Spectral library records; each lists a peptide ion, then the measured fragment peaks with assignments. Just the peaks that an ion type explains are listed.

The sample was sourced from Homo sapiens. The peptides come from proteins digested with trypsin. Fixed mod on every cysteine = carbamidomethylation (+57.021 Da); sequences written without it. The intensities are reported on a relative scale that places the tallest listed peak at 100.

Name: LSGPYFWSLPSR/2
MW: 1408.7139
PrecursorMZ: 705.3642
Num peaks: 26
155.0814 12 int. GP
159.0919 6 immonium W
173.1285 9 a2
175.1189 18 y1
183.1134 4 b2-H2O
183.1485 3 int. LP-CO
201.1235 9 b2
211.1443 3 int. LP
233.1286 13 int. PY-CO
240.1344 6 b3-H2O
242.1136 3 int. SGP
261.1232 10 int. PY
318.1452 13 int. GPY
342.1772 8 y3-NH3
359.2046 30 y3
408.1901 6 int. PYF
472.2857 10 y4
559.3207 50 y5
647.3243 3 b6-H2O
745.3998 100 y6
892.4680 78 y7
1055.5306 34 y8
1152.5848 28 y9
1209.6068 24 y10
1278.6296 3 y11-H2O
1296.6385 24 y11
Estimated probability: 0.99

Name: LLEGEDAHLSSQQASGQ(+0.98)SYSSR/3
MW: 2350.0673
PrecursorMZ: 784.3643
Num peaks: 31
175.1189 8 y1
199.1805 100 a2
215.1389 7 int. LE-CO
227.1755 40 b2
243.1342 7 int. LE
349.1830 7 y3
599.2781 27 y5
710.3108 6 y6-H2O
728.3271 8 y6
865.4054 10 b8
872.3772 66 y8
925.4023 6 y9-H2O
926.3928 7 y9-NH3
943.4145 52 y9
989.9306 5 y19-NH3++
1053.9607 16 y20-H2O++
1054.4481 37 y10-NH3
1062.9633 24 y20++
1065.5223 6 b10
1071.4733 28 y10
1182.5024 17 y11-NH3
1199.5288 10 y11
1262.5979 6 b12-H2O
1280.6125 11 b12
1286.5620 18 y12
1356.5673 8 y13-NH3
1373.5944 50 y13
1408.6614 6 b13
1486.6820 22 y14
1605.7169 7 y15-H2O
1995.8667 31 y19
Estimated probability: 0.98